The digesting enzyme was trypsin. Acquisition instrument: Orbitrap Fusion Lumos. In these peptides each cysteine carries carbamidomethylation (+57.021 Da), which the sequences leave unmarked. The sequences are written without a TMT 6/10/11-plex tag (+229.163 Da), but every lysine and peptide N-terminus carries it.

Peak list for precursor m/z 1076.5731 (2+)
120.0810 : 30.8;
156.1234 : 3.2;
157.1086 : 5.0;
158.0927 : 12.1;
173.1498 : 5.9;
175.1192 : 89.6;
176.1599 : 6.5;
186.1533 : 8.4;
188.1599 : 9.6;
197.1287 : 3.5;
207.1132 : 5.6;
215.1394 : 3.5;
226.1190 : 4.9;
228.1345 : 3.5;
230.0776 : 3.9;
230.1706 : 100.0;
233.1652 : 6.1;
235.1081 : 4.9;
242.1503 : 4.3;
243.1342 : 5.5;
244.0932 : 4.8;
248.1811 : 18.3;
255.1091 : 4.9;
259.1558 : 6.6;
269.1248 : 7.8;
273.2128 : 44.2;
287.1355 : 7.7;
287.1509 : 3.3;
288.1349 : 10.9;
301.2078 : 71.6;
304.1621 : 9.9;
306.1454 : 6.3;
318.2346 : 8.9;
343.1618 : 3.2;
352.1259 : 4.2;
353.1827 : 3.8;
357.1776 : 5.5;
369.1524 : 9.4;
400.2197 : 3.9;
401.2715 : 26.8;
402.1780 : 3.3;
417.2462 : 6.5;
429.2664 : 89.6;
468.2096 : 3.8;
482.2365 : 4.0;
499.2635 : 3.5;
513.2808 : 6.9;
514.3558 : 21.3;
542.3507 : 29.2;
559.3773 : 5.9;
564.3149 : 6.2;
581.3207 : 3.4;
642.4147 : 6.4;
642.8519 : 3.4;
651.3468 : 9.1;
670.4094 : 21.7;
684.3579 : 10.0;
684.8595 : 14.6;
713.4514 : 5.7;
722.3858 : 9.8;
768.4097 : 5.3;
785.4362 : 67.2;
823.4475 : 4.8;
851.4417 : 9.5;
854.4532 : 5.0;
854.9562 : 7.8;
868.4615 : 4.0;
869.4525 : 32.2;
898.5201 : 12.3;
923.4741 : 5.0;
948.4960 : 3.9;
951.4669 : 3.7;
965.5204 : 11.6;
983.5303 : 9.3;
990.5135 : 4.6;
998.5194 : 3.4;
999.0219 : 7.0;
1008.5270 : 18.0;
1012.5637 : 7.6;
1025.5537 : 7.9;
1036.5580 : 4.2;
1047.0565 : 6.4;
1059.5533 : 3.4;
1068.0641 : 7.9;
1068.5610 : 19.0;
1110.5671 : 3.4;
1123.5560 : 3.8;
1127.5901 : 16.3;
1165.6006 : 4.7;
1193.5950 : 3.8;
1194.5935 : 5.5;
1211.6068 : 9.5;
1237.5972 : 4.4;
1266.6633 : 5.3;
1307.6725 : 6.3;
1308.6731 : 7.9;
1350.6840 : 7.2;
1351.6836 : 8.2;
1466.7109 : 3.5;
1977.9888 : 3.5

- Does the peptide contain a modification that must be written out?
  Negative.

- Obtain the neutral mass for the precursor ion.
  2151.132 Da, which is the difference m/z − 1.00728 multiplied by 2.

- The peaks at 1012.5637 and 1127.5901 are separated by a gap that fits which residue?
  Observed difference: 115.0264. Matching residue: aspartate (D). Residue mass: 115.0269.

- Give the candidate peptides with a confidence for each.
  AQLQDLNDRFASFIER
Probability: 0.99

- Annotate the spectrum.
  m/z 120.0810: imm F
m/z 157.1086: y1-H2O
m/z 158.0927: y1-NH3
m/z 175.1192: y1
m/z 207.1132: internal SF-CO
m/z 215.1394: internal IE-CO
m/z 228.1345: internal LN
m/z 230.0776: internal ND
m/z 230.1706: cleaved tag
m/z 235.1081: internal SF
m/z 242.1503: internal QL
m/z 243.1342: internal IE
m/z 244.0932: internal QD
m/z 273.2128: a1
m/z 287.1355: y2-NH3
m/z 288.1349: internal FAS-H2O
m/z 301.2078: b1
m/z 304.1621: y2
m/z 306.1454: internal FAS
m/z 343.1618: internal DLN
m/z 357.1776: internal LQD
m/z 400.2197: y3-NH3
m/z 401.2715: a2
m/z 417.2462: y3
m/z 429.2664: b2
m/z 499.2635: internal LNDR
m/z 513.2808: y8^2
m/z 514.3558: a3
m/z 542.3507: b3
m/z 564.3149: y4
m/z 642.4147: a4
m/z 651.3468: y5
m/z 670.4094: b4
m/z 684.3579: y11^2
m/z 684.8595: y11^2 13C
m/z 722.3858: y6
m/z 768.4097: b5-NH3
m/z 785.4362: b5
m/z 851.4417: y7-H2O
m/z 868.4615: b13^2
m/z 869.4525: y7
m/z 898.5201: b6
m/z 1008.5270: y8-NH3
m/z 1012.5637: b7
m/z 1025.5537: y8
m/z 1068.0641: parent-NH3^2
m/z 1068.5610: parent-NH3^2 13C
m/z 1110.5671: b8-NH3
m/z 1123.5560: y9-NH3
m/z 1127.5901: b8
m/z 1237.5972: y10-NH3
m/z 1266.6633: b9-NH3
m/z 1350.6840: y11-NH3
m/z 1351.6836: y11-NH3 13C

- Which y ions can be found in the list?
  y1, y2, y3, y4, y5, y6, y7, y8 and y11.

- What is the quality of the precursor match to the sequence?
  Calc. m/z 1076.5711, error +1.9 ppm.